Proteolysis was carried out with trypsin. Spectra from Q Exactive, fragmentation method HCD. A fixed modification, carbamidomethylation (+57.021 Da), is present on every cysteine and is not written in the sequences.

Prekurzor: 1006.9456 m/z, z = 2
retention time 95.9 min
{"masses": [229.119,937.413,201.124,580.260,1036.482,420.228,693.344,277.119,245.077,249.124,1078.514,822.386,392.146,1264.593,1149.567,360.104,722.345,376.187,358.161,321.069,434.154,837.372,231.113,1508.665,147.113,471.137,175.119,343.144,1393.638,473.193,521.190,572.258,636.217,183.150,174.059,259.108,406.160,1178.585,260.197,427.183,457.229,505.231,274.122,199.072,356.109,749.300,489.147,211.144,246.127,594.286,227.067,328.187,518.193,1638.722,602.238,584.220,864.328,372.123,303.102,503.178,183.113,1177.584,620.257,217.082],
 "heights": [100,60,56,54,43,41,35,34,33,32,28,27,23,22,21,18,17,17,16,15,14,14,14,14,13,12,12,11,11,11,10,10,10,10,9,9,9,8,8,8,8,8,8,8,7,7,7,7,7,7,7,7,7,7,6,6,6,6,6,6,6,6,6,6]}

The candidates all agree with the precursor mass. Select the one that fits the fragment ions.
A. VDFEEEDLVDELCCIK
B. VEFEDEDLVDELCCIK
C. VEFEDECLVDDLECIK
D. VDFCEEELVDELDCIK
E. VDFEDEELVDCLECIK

VEFEDEDLVDELCCIK, option B.

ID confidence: near certain
Assignments: y1 (147.113) | a2 (201.124) | internal ED-CO (217.082) | internal ED-H2O (227.067) | b2 (229.119) | internal ED (245.077) | internal LC-CO (246.127) | internal EF-CO (249.124) | internal EF-H2O (259.108) | y2 (260.197) | internal LC (274.122) | internal EF (277.119) | internal CC (321.069) | internal DLV (328.187) | internal EDL (358.161) | internal DED (360.104) | b3 (376.187) | internal FED (392.146) | internal EFE (406.160) | y3 (420.228) | internal LCC (434.154) | internal EDLV (457.229) | internal EDED (489.147) | b4 (505.231) | internal DELC (518.193) | internal EFED (521.190) | y4 (580.260) | b5 (620.257) | y5 (693.344) | b6 (749.300) | y6 (822.386) | b7 (864.328) | y7 (937.413) | y8 (1036.482) | y9 (1149.567) | y10 (1264.593) | y11 (1393.638) | y12 (1508.665)